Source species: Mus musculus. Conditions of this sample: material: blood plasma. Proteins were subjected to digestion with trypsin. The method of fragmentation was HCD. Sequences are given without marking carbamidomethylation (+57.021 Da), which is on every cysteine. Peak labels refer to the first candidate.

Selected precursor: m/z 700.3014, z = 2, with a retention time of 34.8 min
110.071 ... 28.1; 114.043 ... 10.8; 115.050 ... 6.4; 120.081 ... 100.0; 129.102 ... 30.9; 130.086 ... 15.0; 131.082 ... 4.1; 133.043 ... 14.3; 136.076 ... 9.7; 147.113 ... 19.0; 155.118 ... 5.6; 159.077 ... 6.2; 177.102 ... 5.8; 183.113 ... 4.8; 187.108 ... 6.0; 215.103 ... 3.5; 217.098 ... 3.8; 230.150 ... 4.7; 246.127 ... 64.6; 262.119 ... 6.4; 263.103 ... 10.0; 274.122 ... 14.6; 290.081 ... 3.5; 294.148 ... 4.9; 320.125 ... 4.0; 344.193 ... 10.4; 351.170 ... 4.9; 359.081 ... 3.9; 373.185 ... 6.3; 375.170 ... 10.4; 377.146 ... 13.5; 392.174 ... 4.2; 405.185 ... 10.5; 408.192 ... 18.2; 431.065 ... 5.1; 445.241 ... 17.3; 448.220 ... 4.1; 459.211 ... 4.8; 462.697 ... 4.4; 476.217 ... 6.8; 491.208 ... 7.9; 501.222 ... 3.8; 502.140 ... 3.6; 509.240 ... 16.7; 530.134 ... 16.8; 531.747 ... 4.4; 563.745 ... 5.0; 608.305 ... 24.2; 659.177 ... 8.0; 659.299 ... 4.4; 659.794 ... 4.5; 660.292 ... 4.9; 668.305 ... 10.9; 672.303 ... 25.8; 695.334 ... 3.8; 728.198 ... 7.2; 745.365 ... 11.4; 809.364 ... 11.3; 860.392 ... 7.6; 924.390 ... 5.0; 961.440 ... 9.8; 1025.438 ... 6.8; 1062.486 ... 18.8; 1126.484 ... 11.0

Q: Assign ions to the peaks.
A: y1 +K 147.113; y2 +M[Oxidation] 294.148; y3 +G 351.170; y4 +G 408.192; y5 +T 509.240; y6 +Y 672.303; y7 +H 809.364; y7²⁺ 405.185; y8 +D 924.390; y8²⁺ 462.697; y9 +T 1025.438; y10 +T 1126.484; y10²⁺ 563.745; b2 +CL 274.122; b3 +T 375.170; b4 +T 476.217; y1-H2O 129.102; y1-NH3 130.086; y2-CH4SO 230.150; y4-CH4SO 344.193; y5-CH4SO 445.241; y6-CH4SO 608.305; y7-CH4SO 745.365; y7-CH4SO²⁺ 373.185; y8-CH4SO 860.392; y9-CH4SO 961.440; y10-CH4SO 1062.486; y10-CH4SO²⁺ 531.747; a1 133.043; a2 246.127; a4 448.220; p-CH4SO²⁺ 668.305; GG internal 115.050; TG-CO internal 131.082; TG internal 159.077; imm. H 110.071; imm. Y 136.076

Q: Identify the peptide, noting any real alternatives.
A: CLTTDHYTGGM[Oxidation]K
Match probability: 99%
Next best: none close